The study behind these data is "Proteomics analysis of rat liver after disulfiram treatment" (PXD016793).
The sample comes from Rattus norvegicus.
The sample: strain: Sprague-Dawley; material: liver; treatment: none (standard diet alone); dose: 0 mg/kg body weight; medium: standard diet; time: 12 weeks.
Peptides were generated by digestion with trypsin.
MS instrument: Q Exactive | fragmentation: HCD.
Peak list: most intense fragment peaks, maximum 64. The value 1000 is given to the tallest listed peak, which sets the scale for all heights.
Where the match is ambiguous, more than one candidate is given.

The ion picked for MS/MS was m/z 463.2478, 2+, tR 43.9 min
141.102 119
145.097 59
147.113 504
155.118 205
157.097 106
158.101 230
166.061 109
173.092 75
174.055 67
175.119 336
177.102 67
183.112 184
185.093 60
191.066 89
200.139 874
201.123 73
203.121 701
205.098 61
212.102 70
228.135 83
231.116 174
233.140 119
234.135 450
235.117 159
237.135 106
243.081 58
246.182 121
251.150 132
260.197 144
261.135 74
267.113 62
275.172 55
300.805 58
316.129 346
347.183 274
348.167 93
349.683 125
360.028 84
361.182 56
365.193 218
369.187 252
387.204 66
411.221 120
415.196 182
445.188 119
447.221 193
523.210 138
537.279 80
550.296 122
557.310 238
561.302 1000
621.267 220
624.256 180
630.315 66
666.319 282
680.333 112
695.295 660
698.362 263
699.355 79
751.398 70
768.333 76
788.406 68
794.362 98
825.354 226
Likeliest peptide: NIHPW[+31.9898]VK
How sure: good
Competing matches: none in contention
Molecular formula: C43H64N12O11
Calculated monoisotopic mass: 924.4818 Da
Error: -0.8 ppm
Intensity explained: 33%
Backbone bonds with an ion: 4 of 6
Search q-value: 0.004
Source protein: Carbamoyl-phosphate synthase [ammonia], mitochondrial (Cps1, P07756)
Taxon: Rattus norvegicus
Annotation: [(147.113, "y1"), (246.182, "y2"), (561.302, "y4"), (698.362, "y5"), (349.683, "y5^2"), (228.135, "b2"), (365.193, "b3"), (447.221, "y3-NH3"), (347.183, "b3-H2O"), (348.167, "b3-NH3"), (200.139, "a2"), (415.196, "PW[+31.9898]V internal")]